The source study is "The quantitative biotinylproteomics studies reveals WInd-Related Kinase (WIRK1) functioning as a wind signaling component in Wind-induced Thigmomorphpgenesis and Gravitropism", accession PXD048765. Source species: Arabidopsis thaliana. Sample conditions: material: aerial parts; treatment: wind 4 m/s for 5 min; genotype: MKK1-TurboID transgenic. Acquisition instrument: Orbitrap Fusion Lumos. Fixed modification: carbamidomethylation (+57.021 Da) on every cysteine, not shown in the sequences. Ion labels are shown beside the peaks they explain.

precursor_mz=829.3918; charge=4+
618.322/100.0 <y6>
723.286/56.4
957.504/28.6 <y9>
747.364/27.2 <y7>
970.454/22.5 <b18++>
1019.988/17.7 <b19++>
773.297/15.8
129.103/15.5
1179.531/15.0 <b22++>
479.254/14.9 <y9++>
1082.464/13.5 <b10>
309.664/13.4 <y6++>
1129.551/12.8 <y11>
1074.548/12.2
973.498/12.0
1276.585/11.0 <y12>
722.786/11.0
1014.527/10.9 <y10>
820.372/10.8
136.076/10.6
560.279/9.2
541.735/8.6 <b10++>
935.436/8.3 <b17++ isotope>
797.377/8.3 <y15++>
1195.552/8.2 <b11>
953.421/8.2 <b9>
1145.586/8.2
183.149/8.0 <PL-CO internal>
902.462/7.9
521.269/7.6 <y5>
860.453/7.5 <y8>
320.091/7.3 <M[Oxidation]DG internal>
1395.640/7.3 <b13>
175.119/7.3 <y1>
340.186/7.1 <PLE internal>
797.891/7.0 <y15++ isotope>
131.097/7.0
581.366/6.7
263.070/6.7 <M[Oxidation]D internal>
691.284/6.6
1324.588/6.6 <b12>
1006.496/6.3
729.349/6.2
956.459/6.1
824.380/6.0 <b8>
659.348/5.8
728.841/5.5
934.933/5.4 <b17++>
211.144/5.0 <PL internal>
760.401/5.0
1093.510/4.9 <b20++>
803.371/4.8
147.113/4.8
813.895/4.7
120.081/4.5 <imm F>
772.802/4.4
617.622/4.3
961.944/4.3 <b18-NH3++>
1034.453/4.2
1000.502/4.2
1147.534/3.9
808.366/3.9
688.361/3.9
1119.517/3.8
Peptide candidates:
#1 ASSSKSEFEELEAKPTM[Oxidation]AVM[Oxidation]DGPLEPSSTAR (99%)
Calculated mass: 3313.5330 Da
Precursor mass error: +1.5 ppm
Bond coverage: 18 of 30
Order not fixed by the main ion series: A1-F8, K14-T16, S27-A30